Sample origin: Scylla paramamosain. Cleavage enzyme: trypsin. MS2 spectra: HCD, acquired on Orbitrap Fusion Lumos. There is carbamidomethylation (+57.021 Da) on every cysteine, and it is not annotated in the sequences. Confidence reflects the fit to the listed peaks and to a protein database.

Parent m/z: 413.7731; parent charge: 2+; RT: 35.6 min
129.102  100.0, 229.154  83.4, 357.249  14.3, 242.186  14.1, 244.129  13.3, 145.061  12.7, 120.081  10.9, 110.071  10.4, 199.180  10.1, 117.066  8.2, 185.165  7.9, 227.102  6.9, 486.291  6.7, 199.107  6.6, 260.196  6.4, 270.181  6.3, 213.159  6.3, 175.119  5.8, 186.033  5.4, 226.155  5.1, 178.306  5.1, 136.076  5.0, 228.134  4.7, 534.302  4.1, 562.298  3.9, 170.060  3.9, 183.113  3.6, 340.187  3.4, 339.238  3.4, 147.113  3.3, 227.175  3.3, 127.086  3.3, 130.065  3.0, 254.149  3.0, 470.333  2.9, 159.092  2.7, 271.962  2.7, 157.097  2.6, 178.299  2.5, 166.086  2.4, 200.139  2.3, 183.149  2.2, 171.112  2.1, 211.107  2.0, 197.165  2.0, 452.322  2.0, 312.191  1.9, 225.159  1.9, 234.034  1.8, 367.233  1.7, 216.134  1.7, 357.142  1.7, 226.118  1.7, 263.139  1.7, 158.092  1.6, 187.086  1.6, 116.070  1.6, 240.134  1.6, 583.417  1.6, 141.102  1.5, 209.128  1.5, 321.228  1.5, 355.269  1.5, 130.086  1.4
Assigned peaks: 147.11 = y_1 +K, 260.20 = y_2 +L, 357.25 = y_3 +P, 470.33 = y_4 +L, 583.42 = y_5 +L, 244.13 = b_2 +KD, 129.10 = y_1-H2O, 130.09 = y_1-NH3, 242.19 = y_2-H2O, 339.24 = y_3-H2O, 452.32 = y_4-H2O, 226.12 = b_2-H2O, 227.10 = b_2-NH3, 340.19 = b_3-NH3, 216.13 = a_2
Match: KDLLPLK (85%)
Mods: none
Intensity explained: 39%
Bond coverage: 5 of 6
Observed mass: 825.532 Da